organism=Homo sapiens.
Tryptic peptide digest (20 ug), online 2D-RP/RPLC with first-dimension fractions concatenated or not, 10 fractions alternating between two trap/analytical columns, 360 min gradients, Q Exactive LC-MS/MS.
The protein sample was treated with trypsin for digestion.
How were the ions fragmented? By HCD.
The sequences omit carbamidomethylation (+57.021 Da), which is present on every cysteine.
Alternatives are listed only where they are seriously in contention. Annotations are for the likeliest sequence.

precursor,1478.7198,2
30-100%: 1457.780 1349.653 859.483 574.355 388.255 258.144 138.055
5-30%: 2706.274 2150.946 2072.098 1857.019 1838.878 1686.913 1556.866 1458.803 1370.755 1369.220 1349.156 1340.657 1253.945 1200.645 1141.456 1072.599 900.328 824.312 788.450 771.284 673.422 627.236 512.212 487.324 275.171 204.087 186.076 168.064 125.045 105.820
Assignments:
- y_5, 574.355
- y_14, 1457.780
- y_29(2+) 13C, 1349.653
- y_3, 388.255
- y_8, 859.483
- y_2-NH3, 258.144
- y_29(2+), 1349.156
- y_7, 788.450
- y_4, 487.324
- y_11, 1200.645
- y_10, 1072.599
- y_6, 673.422
- y_29-NH3(2+), 1340.657
- y_2, 275.171
- y_13, 1370.755
- y_15, 1556.866
- b_24-H2O, 2150.946
- b_9, 771.284
Ranking:
* (carb)-SEPGGGGGEDGSAGLEVSAVQNVADVSVLQK | 0.90
Precursor error: +6.5 ppm
Explained intensity: 63%
Cleavages seen: 14 of 30
From protein: Cytoplasmic dynein 1 heavy chain 1 (DYNC1H1, Q14204)
Taxon: Homo sapiens
Neutral mass: 2955.425 Da
Order not fixed by the main ion series: S1-E2, P3-E9, D10-E16, A19-V20, N22-V23, Q30-K31